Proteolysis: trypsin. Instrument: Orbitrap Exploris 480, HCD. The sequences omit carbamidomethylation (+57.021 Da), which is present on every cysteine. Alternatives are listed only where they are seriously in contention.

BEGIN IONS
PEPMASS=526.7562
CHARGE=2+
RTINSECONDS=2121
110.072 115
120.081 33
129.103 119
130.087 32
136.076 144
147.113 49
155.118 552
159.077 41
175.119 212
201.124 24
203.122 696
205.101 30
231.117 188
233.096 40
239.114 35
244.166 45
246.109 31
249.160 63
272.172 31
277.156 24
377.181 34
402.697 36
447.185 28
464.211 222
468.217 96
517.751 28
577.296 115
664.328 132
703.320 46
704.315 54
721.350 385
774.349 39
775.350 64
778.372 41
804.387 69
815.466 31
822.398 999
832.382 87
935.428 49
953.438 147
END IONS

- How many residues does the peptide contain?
  Peptide length = 10 residues.

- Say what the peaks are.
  {"TG internal": 159.077, "y1": 175.119, "SI internal": 201.124, "a2": 203.122, "MT-CO internal": 205.101, "b2": 231.117, "MT internal": 233.096, "TGS internal": 246.109, "y3": 377.181, "y8-H2O++": 402.697, "y4-NH3": 447.185, "y4": 464.211, "y9-H2O++": 468.217, "p-H2O++": 517.751, "y5": 577.296, "y6": 664.328, "y7": 721.350, "y8-H2O": 804.387, "y8": 822.398, "y9-H2O": 935.428, "y9": 953.438}

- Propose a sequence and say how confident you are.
  VMTGSISSDR
Confidence in the match: very high

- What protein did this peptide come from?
  Yellow-d (692999, A0A8R2C5V1), residues 413 to 422 (not unique: other genes encoding it, 1).

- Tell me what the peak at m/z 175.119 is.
  For m/z 175.119, the assignment is y1: the last residue (R), charge 1+.

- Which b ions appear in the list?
  b2.

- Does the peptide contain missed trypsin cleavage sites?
  No, none.